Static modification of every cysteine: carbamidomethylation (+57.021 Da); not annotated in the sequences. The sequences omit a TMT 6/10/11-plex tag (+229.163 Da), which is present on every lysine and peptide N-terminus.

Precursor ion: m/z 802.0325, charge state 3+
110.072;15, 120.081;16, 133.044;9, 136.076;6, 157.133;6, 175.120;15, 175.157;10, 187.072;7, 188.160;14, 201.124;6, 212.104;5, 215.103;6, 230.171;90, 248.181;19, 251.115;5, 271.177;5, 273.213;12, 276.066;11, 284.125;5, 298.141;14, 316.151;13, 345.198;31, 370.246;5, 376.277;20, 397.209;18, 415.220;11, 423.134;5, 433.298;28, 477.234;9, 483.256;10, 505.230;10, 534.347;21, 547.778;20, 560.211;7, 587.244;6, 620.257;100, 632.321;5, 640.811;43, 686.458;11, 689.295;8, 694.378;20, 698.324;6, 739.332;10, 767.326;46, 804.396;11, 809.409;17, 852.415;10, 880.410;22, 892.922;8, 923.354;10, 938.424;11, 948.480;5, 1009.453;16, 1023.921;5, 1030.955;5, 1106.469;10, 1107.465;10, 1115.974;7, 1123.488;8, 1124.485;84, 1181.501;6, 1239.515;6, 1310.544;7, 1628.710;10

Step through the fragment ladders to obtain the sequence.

The precursor at m/z 802.0325 with charge 3+ has a neutral mass of 2403.076 Da.

y ladder from the C-terminus, baseline water + proton = 19.018:
y1 376.277: +357.259 = K(+229.16)
y2 433.298: +57.021 = G
y3 534.347: +101.049 = T
y4 694.378: +160.031 = C(+57.02)
y5 809.409: +115.031 = perhaps D
Remainder from the last y ion to MH+: 1594.67 = a gap, not read here

b-ion ladder, read starting at the N-terminus, from a single proton (1.007):
b1 345.198: +344.191 = D with the terminal +229.16
b2 505.230: +160.032 = C(+57.02)
b3 620.257: +115.027 = D
b4 767.326: +147.069 = F
b5 880.410: +113.084 = L/I
b6 1009.453: +129.043 = E
b7 1124.485: +115.032 = D
b8 1181.501: +57.016 = G
b9 1310.544: +129.043 = E

Across the two ladders, b 1310.544 to the complement of y 809.409: 285.14 = possibly E + R, or V + W

So far the sequence reads DCDFLEDGE<285.14><115.031>CTGK, with masses in place of the unread parts. Each L may be isoleucine.

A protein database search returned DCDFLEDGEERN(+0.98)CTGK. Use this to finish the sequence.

- ER: calculated 285.144, observed 285.14
- N(+0.98): calculated 115.027, observed 115.031
Calculated mass 2403.072 Da; observed 2403.076 Da.

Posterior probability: 0.99
Fragment annotation:
- y1+, 376.28
- y2+, 433.30
- y3+, 534.35
- y4+, 694.38
- y5+, 809.41
- y6++, 483.26
- y7++, 547.78
- y9++, 640.81
- y10++, 698.32
- y13++, 892.92
- b1+, 345.20
- b2+, 505.23
- b3+, 620.26
- b4+, 767.33
- b5+, 880.41
- b6+, 1009.45
- b7+, 1124.49
- b8+, 1181.50
- b9+, 1310.54
- y6-NH3+, 948.48
- b7-H2O+, 1106.47
- a2+, 477.23
- a4+, 739.33
- a5+, 852.42
- int(GE), 187.07
- int(CD), 276.07
- int(CDF), 423.13
- imm(F), 120.08
- imm(C(cam)), 133.04
- cleaved tag, 230.17
- b7-H2O+ M+1, 1107.47